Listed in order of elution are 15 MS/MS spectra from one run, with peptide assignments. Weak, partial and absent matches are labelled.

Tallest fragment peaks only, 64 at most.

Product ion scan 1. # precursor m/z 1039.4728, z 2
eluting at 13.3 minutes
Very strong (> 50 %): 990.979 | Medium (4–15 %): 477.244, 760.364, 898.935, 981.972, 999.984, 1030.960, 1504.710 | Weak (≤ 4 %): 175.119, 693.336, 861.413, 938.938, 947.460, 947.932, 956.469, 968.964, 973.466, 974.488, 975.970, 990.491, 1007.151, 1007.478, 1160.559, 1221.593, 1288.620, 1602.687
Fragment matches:
175.119 y1
477.244 y4
693.336 b7-H3PO4
898.935 y17-NH3^2
947.460 y18-NH3^2
956.469 y9-NH3
990.491 precursor-H3PO4^2
1030.960 precursor-NH3^2
1221.593 b12-H3PO4
Match: S(+79.97)PPREGSQGELTPANSQSR, 35%; SPPREGS(+79.97)QGELTPANSQSR, 15%; SPPREGSQGELT(+79.97)PANSQSR, 10%
These differ only in where the modification sits.
Neutral mass: 2076.931 Da

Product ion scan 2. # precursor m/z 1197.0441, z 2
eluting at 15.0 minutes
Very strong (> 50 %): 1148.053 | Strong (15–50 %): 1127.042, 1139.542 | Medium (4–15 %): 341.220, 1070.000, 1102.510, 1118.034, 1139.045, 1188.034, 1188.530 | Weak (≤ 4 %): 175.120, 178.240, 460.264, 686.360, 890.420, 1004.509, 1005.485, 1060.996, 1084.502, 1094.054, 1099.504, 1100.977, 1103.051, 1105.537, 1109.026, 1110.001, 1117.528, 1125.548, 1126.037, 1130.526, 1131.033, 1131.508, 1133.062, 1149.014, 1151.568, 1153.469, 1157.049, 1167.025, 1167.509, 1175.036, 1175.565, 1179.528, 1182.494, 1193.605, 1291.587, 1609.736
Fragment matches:
175.120 y1
460.264 y3
686.360 y5
890.420 b8
1060.996 b19-H3PO4^2
1084.502 b10-H2O
1100.977 b19-H2O^2
1102.510 b10
1110.001 b19^2
1148.053 precursor-H3PO4^2
1188.034 precursor-H2O^2
1188.530 precursor-NH3^2
1193.605 y10-H3PO4
1291.587 y10
1609.736 b15-H3PO4
Match: SASTNC(+57.02)LRPDTSLHS(+79.97)PERER, 70%; SASTNC(+57.02)LRPDTS(+79.97)LHSPERER, 15%; SASTNC(+57.02)LRPDT(+79.97)SLHSPERER, 5%
These differ only in where the modification sits.
Neutral mass: 2392.074 Da

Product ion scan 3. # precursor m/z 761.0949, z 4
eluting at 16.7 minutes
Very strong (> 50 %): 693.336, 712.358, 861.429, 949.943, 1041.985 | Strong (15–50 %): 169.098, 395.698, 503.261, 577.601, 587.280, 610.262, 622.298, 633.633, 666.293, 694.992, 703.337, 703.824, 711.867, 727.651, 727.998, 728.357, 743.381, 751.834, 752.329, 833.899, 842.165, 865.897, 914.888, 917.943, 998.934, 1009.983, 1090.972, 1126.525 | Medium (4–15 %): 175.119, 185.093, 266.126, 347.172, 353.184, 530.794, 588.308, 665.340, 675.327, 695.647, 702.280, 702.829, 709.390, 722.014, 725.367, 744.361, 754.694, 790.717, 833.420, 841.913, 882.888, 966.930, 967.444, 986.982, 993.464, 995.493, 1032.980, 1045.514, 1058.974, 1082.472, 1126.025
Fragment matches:
169.098 internal-AP
175.119 y1
185.093 internal-PS
266.126 b3
347.172 b8^2
353.184 internal-PAPS
395.698 b9^2
610.262 y15^3
622.298 b7
665.340 a8
666.293 y17^3
675.327 b8-H2O
693.336 b8
727.651 y19^3
861.429 b10
865.897 y15-H3PO4^2
882.888 y15-CH4SO^2
914.888 y15^2
949.943 y17-H3PO4^2
966.930 y17-CH4SO^2
993.464 y18-H3PO4^2
998.934 y17^2
1041.985 y19-H3PO4^2
1045.514 b12
1058.974 y19-CH4SO^2
1082.472 y19-NH3^2
1090.972 y19^2
1126.025 y21-H3PO4^2
1126.525 y9-H2O
Match: GHAPSTAAPAPSPAPM(+15.99)S(+79.97)SSVQSDEERQPR, 30%; GHAPSTAAPAPSPAPM(+15.99)SS(+79.97)SVQSDEERQPR, 20%; GHAPSTAAPAPSPAPM(+15.99)SSSVQS(+79.97)DEERQPR, 20%; GHAPSTAAPAPSPAPM(+15.99)SSS(+79.97)VQSDEERQPR, 20%
These differ only in where the modification sits.
Neutral mass: 3040.350 Da

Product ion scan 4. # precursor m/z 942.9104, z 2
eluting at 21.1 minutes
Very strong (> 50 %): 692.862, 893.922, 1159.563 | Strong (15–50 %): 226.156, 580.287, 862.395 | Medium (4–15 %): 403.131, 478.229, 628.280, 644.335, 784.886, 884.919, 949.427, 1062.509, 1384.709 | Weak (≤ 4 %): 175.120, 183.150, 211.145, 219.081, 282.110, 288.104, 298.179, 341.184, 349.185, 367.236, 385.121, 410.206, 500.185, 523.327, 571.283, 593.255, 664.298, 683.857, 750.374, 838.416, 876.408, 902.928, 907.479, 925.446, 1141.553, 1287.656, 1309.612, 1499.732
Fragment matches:
175.120 y1
183.150 internal-PL-CO
211.145 internal-PL
219.081 b2
226.156 internal-PK
288.104 b3-H3PO4
298.179 internal-PLS
341.184 internal-DPK
349.185 y3
403.131 b4-H3PO4
478.229 y4
500.185 b5-H3PO4
523.327 internal-PKPLS
571.283 y11-H2O^2
580.287 y11^2
593.255 y5
628.280 b6-H3PO4
644.335 y12^2
664.298 y6
683.857 y13-H2O^2
692.862 y13^2
750.374 y14^2
784.886 y15-H3PO4^2
838.416 b8-H3PO4
862.395 y8
893.922 precursor-H3PO4^2
925.446 b9-H3PO4
949.427 y9
1062.509 y10
1141.553 y11-H2O
1159.563 y11
1287.656 y12
1309.612 b13-H3PO4
1384.709 y13
1499.732 y14
Match: SMS(+79.97)DPKPLSPTADESSR, 98%
Elemental formula: C73H122N21O33PS; Backbone bonds with an ion: 13 of 16; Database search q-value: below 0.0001; Neutral mass: 1883.806 Da

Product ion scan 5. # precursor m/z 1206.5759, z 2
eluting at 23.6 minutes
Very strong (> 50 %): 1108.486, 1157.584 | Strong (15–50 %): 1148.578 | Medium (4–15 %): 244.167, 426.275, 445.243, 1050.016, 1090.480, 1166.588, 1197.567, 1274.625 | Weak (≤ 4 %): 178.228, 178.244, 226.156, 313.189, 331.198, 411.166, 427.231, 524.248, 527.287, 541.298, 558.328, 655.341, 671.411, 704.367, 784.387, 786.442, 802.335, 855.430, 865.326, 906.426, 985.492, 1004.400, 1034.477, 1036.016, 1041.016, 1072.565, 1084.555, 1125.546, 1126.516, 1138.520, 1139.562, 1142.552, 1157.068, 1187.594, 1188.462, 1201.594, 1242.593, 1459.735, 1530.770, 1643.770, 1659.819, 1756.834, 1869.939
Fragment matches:
226.156 y2-H2O
244.167 y2
313.189 y3-H2O
331.198 y3
427.231 y5-H2O
445.243 y5
527.287 b5-H3PO4
541.298 y6-NH3
558.328 y6
655.341 b6-H3PO4
671.411 y7
784.387 b7-H3PO4
786.442 y8
855.430 b8-H3PO4
865.326 b7-NH3
985.492 y20-H3PO4^2
1034.477 y20^2
1036.016 b21-H3PO4^2
1050.016 y21-H3PO4^2
1072.565 y11
1090.480 y21-NH3^2
1138.520 b10
1157.584 precursor-H3PO4^2
1187.594 y12
1197.567 precursor-H2O^2
1242.593 b12-H3PO4
1274.625 y13
1459.735 y15
1530.770 y16
1643.770 b16-H3PO4
1659.819 y17
1756.834 b17-H3PO4
1869.939 b18-H3PO4
Match: SKES(+79.97)LQEAGKSDANTDLIGGSPK, 98%
Elemental formula: C96H163N28O42P; Backbone bonds with an ion: 13 of 22; Neutral mass: 2411.137 Da

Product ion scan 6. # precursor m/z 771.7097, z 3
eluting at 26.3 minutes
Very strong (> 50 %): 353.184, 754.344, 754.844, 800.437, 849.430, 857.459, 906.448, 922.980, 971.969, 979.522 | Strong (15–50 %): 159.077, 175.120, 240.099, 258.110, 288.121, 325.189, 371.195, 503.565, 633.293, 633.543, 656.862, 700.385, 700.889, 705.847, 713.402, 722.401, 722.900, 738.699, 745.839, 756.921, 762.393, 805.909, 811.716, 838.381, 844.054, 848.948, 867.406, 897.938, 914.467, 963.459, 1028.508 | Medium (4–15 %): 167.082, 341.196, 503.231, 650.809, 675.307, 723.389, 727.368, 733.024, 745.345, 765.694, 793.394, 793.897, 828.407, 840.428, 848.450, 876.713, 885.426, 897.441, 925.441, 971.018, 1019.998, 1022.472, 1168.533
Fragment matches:
159.077 internal-GT
175.120 y1
240.099 b2-H2O
258.110 b2
353.184 b3-H2O
371.195 b3
656.862 y13-H3PO4^2
705.847 y13^2
713.402 y14-H3PO4^2
756.921 y15-H3PO4^2
762.393 y14^2
800.437 y16-H3PO4^2
805.909 y15^2
840.428 y16-H2O^2
849.430 y16^2
857.459 y17-H3PO4^2
885.426 b8-H2O
897.441 y17-H2O^2
897.938 y17-NH3^2
906.448 y17^2
922.980 y18-H3PO4^2
963.459 y18-NH3^2
971.969 y18^2
979.522 y19-H3PO4^2
1019.998 y19-NH3^2
1028.508 y19^2
Match: EQLMNSSLGS(+79.97)GTASLRSNPKR, 30%; EQLMNSSLGSGTASLRS(+79.97)NPKR, 25%; EQLMNSSLGSGTAS(+79.97)LRSNPKR, 25%; EQLMNSSLGSGT(+79.97)ASLRSNPKR, 10%
These differ only in where the modification sits.
Neutral mass: 2312.107 Da

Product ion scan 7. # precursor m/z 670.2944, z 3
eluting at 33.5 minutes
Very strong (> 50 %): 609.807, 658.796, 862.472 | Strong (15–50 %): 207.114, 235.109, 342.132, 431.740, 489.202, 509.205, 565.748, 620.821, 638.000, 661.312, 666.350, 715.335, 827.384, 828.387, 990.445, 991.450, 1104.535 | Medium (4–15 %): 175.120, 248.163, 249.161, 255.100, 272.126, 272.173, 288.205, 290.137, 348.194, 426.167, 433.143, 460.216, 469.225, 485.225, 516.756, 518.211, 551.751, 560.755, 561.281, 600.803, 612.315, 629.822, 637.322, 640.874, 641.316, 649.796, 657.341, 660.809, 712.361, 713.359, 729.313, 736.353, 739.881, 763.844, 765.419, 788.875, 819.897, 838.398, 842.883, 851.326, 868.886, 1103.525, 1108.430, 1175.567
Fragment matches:
175.120 y1
255.100 b2-H2O
272.126 internal-PSS
433.143 b3
561.281 y10-H3PO4^2
609.807 y11-H3PO4^2
649.796 y11-H2O^2
658.796 y11^2
666.350 y5-H2O
715.335 y12^2
739.881 y13-H3PO4^2
788.875 y13^2
819.897 y14-H3PO4^2
868.886 y14^2
Match: (+42.01)-TEC(+57.02)FLPPSSS(+79.97)PSEHRR, 55%; (+42.01)-TEC(+57.02)FLPPS(+79.97)SSPSEHRR, 15%; (+42.01)-TEC(+57.02)FLPPSS(+79.97)SPSEHRR, 15%
These differ only in where the modification sits.
Neutral mass: 2007.861 Da
Likely co-fragmented peptide: YALYDATYETK/2 at m/z 669.32, with b2 235.109, y2 248.163, b3 348.194, y5 641.316, y6 712.361, y7 827.384, y8 990.445, y9 1103.525

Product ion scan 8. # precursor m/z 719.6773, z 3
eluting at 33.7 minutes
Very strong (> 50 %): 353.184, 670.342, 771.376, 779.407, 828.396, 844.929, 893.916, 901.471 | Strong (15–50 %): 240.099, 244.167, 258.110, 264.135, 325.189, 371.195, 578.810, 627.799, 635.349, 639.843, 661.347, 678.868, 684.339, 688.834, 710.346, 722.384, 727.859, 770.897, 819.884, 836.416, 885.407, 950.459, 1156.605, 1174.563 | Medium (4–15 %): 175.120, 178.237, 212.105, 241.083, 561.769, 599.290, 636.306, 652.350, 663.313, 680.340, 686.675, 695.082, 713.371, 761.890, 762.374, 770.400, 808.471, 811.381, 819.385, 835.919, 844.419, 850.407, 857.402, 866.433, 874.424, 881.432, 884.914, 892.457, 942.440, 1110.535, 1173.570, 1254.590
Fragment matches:
212.105 internal-NP
240.099 b2-H2O
241.083 b2-NH3
244.167 y2
258.110 b2
353.184 b3-H2O
371.195 b3
578.810 y12-H3PO4^2
599.290 y11^2
627.799 y12^2
635.349 y13-H3PO4^2
678.868 y14-H3PO4^2
684.339 y13^2
722.384 y15-H3PO4^2
727.859 y14^2
762.374 y15-H2O^2
771.376 y15^2
779.407 y16-H3PO4^2
819.385 y16-H2O^2
819.884 y16-NH3^2
828.396 y16^2
844.929 y17-H3PO4^2
881.432 y7
884.914 y17-H2O^2
893.916 y17^2
901.471 y18-H3PO4^2
942.440 b9-H2O
950.459 y18^2
1110.535 y10
1156.605 y12-H3PO4
1254.590 y12
Match: EQLMNSSLGSGTASLRS(+79.97)NPK, 50%; EQLMNSSLGSGTAS(+79.97)LRSNPK, 45%
These differ only in where the modification sits.
Neutral mass: 2156.010 Da

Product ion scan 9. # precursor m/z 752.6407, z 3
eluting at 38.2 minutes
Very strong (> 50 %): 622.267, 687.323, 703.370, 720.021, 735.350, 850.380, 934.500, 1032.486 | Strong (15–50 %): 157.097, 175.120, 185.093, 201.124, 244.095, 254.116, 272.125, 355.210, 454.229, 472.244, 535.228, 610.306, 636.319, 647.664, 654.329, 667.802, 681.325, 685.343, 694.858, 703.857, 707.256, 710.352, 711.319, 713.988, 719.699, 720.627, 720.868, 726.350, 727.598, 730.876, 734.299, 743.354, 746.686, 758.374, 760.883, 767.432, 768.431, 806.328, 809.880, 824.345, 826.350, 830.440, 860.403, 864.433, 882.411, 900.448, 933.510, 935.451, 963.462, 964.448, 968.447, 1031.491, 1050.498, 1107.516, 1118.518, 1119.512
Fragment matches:
175.120 y1
535.228 y4
622.267 y5
667.802 y13-H3PO4^2
707.256 b6-H2O
726.350 b7-H3PO4
735.350 y6
806.328 b7-H2O
824.345 b7
850.380 y7
963.462 y8
1032.486 y9-H2O
1050.498 y9
1107.516 y10
Match: RES(+79.97)QGSVSS(+79.97)AGSLDLSEAC(+57.02)R, 35%; RES(+79.97)QGSVS(+79.97)SAGSLDLSEAC(+57.02)R, 20%; RES(+79.97)QGS(+79.97)VSSAGSLDLSEAC(+57.02)R, 20%; RESQGS(+79.97)VSS(+79.97)AGSLDLSEAC(+57.02)R, 5%
These differ only in where the modification sits.
Neutral mass: 2254.900 Da

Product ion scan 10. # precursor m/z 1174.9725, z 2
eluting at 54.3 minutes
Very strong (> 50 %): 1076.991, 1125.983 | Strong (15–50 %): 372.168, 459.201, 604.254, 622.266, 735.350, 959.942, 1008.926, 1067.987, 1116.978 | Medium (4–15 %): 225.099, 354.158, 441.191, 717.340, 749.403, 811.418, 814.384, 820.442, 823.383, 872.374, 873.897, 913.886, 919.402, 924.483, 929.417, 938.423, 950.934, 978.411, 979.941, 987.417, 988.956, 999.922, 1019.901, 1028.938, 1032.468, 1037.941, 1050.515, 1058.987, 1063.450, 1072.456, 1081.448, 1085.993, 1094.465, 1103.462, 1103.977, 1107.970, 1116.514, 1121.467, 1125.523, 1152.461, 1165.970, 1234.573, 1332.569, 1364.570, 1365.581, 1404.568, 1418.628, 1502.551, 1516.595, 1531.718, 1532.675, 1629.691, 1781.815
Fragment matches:
354.158 b3-H2O
372.168 b3
441.191 b4-H2O
459.201 b4
604.254 b5-H2O
622.266 b5
717.340 b6-H2O
735.350 b6
749.403 y7
820.442 y8
872.374 b15-H3PO4^2
919.402 b8-H3PO4
987.417 b17-H3PO4^2
1008.926 y18-H3PO4^2
1037.941 b18-H3PO4^2
1081.448 b19-H3PO4^2
1121.467 b10-H3PO4
1125.983 precursor-H3PO4^2
1165.970 precursor-H2O^2
1234.573 y12-H3PO4
1332.569 y12
1502.551 b13-H3PO4
1516.595 y14-H3PO4
1629.691 y15-H3PO4
Match: FSHSYLS(+79.97)DSDT(+79.97)EAKLTETSA, 75%; FSHSYLS(+79.97)DS(+79.97)DTEAKLTETSA, 25%
These differ only in where the modification sits.
Neutral mass: 2347.930 Da

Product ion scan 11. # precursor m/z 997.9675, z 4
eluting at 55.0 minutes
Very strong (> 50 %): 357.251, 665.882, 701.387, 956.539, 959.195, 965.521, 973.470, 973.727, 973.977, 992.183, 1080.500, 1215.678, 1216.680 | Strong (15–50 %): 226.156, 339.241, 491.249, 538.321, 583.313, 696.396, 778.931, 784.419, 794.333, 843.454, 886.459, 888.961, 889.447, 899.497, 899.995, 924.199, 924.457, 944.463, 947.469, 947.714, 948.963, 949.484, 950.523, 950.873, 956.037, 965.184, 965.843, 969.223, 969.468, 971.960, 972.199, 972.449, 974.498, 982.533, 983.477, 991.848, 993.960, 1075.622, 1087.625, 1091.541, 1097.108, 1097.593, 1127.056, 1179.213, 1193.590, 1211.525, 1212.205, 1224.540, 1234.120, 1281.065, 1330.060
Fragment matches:
339.241 y3-H2O
357.251 y3
538.321 y9^2
583.313 y5-NH3
665.882 y12^2
696.396 y6-NH3
886.459 y16^2
973.470 precursor-H3PO4^4
973.727 precursor-H3PO4^4 isotope
973.977 precursor-H3PO4^4 2nd isotope
1075.622 y9
1091.541 y20^2
1127.056 y21^2
1216.680 y11-NH3
1224.540 b11-H3PO4
1234.120 y23^2
1281.065 b24-H3PO4^2
1330.060 b24^2
Match: T(+79.97)PSELHNDNFSLSTIAEGSHPNDDPSAPHKIQDPLK, 45%; TPS(+79.97)ELHNDNFSLSTIAEGSHPNDDPSAPHKIQDPLK, 10%
These differ only in where the modification sits.
Neutral mass: 3987.841 Da

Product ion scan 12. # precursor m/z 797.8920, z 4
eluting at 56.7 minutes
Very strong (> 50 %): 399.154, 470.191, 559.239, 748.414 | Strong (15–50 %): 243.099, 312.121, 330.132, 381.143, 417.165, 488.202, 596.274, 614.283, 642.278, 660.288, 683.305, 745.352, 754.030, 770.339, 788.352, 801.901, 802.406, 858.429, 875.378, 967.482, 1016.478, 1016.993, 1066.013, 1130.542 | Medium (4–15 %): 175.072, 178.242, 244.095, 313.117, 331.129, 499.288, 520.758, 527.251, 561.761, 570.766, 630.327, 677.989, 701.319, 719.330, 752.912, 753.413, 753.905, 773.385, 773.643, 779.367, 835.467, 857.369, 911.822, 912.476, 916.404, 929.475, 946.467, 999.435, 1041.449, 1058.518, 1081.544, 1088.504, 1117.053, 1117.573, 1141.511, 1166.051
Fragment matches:
244.095 internal-ADG
520.758 y10-H2O^2
630.327 y6
677.989 b17^3
745.352 y7
754.030 b19^3
773.385 precursor-H3PO4^4
858.429 y8
929.475 y9
967.482 b17-H3PO4^2
1016.478 b17^2
1058.518 y10
1066.013 b18^2
1081.544 b19-H3PO4^2
1117.053 b20-H3PO4^2
1130.542 b19^2
1166.051 b20^2
Match: FLVHRYS(+79.97)VLQQHAEADGVEALDSTSHAK, 35%; FLVHRY(+79.97)SVLQQHAEADGVEALDSTSHAK, 25%
These differ only in where the modification sits.
Neutral mass: 3187.539 Da

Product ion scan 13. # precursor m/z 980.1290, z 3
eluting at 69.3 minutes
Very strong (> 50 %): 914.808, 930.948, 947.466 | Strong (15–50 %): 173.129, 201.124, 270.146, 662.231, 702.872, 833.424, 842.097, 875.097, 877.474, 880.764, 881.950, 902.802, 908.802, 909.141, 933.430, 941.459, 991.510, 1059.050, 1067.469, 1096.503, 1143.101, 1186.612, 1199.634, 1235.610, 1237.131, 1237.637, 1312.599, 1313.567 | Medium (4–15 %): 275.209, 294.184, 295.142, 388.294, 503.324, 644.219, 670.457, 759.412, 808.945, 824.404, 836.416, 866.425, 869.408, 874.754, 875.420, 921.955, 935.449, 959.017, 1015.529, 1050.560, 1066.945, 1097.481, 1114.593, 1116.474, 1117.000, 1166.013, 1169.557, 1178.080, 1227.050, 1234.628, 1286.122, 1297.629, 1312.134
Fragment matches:
173.129 a2
201.124 b2
270.146 b3-H3PO4
275.209 y2
388.294 y3
503.324 y4
702.872 y13^2
759.412 y14^2
808.945 y15^2
877.474 y8
947.466 precursor-H3PO4^3
959.017 y17^2
991.510 y9
1114.593 y20-H3PO4^2
1143.101 y21-H3PO4^2
1169.557 b22-H3PO4^2
1186.612 y22-H3PO4^2
1227.050 b23-H3PO4^2
1234.628 y11
1235.610 y22^2
1237.131 y23-H3PO4^2
1237.637 y23-H3PO4^2 isotope
1286.122 y23^2
Match: SLS(+79.97)TSGES(+79.97)LYHVLGLDKNATSDDIKK, 75%; S(+79.97)LSTSGES(+79.97)LYHVLGLDKNATSDDIKK, 15%
These differ only in where the modification sits.
Neutral mass: 2937.365 Da

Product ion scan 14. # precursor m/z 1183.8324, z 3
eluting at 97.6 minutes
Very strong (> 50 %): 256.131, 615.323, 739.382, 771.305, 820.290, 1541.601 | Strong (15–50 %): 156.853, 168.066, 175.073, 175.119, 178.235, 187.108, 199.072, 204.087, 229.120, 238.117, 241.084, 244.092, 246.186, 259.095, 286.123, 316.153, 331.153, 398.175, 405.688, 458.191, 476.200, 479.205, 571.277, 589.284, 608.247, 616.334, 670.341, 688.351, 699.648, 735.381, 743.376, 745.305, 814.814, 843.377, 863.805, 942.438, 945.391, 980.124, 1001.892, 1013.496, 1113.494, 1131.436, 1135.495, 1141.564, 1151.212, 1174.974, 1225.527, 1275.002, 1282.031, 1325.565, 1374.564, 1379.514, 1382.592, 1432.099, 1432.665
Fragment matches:
175.073 b2
175.119 y1
187.108 internal-SV
229.120 internal-DL
241.084 internal-EE-H2O
256.131 b3-H2O
259.095 internal-EE
316.153 internal-SDL
458.191 b5-H2O
476.200 b5
479.205 y4
571.277 b6-H2O
589.284 b6
608.247 y5
670.341 b7-H2O
688.351 b7
745.305 y6
771.305 y14-H3PO4^2
814.814 y15-H3PO4^2
820.290 y14^2
863.805 y15^2
945.391 y8
1174.974 y21-H3PO4^2
1325.565 y24-H3PO4^2
1382.592 y25-H3PO4^2
1432.665 b14-H2O
1541.601 y14-H3PO4
Match: SSVSDLVNSLTSEMLM(+15.99)LSPGS(+79.97)EEDEAHEGC(+57.02)SR, 45%; SSVSDLVNSLTSEM(+15.99)LMLSPGS(+79.97)EEDEAHEGC(+57.02)SR, 40%
These differ only in where the modification sits.
Neutral mass: 3548.475 Da

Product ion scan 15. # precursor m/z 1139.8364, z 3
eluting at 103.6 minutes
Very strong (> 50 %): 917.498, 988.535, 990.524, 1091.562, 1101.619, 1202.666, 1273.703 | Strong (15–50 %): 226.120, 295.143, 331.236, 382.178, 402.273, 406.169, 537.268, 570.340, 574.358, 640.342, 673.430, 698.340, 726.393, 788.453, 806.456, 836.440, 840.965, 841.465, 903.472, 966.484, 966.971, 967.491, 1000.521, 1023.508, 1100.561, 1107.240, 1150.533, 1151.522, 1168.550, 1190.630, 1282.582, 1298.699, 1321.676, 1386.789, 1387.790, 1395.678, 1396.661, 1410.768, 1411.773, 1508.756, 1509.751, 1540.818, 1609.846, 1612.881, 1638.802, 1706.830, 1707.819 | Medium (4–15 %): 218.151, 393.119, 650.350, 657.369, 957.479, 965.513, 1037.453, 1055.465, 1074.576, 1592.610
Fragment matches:
382.178 b3
836.440 b7
903.472 y8
990.524 y9
1091.562 y10
1190.630 y11
1321.676 y12
1592.610 b13
Match: YAFMPLIDDS(+79.97)DDEVEEFMVTSENLTEGIK, 90%
Elemental formula: C146H222N31O57PS2; Backbone bonds with an ion: 8 of 28; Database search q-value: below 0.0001; Neutral mass: 3416.487 Da

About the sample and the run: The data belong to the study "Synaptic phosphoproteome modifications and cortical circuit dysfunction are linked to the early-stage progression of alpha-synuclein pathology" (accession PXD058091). Sample source (organism): Mus musculus. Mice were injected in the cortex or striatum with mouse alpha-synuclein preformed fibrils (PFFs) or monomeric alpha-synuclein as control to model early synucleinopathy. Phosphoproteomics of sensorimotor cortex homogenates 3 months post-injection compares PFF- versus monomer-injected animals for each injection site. The sample: strain: C57; material: sensorimotor cortex homogenate; treatment: alpha-synuclein preformed fibrils; time: 3 months post-injection; extract: phosphopeptide enrichment (PolyMAC). Digestion: trypsin. The instrument was Orbitrap Fusion Lumos, and the fragmentation method was HCD.